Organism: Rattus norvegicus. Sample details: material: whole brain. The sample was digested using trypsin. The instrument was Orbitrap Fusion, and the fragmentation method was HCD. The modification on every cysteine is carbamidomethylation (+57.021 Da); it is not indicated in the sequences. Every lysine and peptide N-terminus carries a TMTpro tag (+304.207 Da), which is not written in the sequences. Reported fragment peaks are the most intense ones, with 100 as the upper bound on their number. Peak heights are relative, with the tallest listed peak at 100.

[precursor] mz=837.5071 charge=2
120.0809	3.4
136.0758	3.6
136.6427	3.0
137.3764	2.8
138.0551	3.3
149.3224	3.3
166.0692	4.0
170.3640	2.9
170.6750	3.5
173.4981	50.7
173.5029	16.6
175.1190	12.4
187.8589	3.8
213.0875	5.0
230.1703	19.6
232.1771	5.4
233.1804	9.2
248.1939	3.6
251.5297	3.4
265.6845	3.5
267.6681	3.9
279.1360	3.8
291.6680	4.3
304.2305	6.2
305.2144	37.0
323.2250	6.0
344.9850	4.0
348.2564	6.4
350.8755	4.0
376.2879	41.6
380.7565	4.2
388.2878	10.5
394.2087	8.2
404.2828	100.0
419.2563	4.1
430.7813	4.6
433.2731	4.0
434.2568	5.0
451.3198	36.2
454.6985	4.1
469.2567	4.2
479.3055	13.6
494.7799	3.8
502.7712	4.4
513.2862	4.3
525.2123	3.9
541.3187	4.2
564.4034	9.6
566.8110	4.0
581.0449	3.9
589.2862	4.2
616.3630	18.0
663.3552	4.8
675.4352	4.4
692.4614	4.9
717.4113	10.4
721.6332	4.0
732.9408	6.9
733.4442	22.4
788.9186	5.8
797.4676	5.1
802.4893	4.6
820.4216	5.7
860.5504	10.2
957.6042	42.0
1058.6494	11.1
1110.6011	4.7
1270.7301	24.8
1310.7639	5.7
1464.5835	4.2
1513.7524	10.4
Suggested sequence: VPDTPPAQLK 99%
Modifications: only the fixed ones
Theoretical neutral mass: 1673.0009 Da
Error: -0.7 ppm
Matched intensity: 53%
Protein: Formin homology 2 domain containing 3 (Fhod3, F1LRX2)
Position in protein: 930-939
Species: Rattus norvegicus
Neutral mass: 1673.000 Da
Order taken from the database: P2-D3, P6-A7
Peak identities: 213.0875 [internal PD] | 305.2144 [tag ion] | 376.2879 [a1] | 394.2087 [internal PPAQ] | 404.2828 [b1] | 430.7813 [y5 2+] | 451.3198 [y1] | 479.3055 [y6 2+] | 564.4034 [y2] | 616.3630 [b3] | 675.4352 [y3-NH3] | 692.4614 [y3] | 717.4113 [b4] | 860.5504 [y5] | 957.6042 [y6] | 1058.6494 [y7] | 1110.6011 [b8] | 1270.7301 [y9]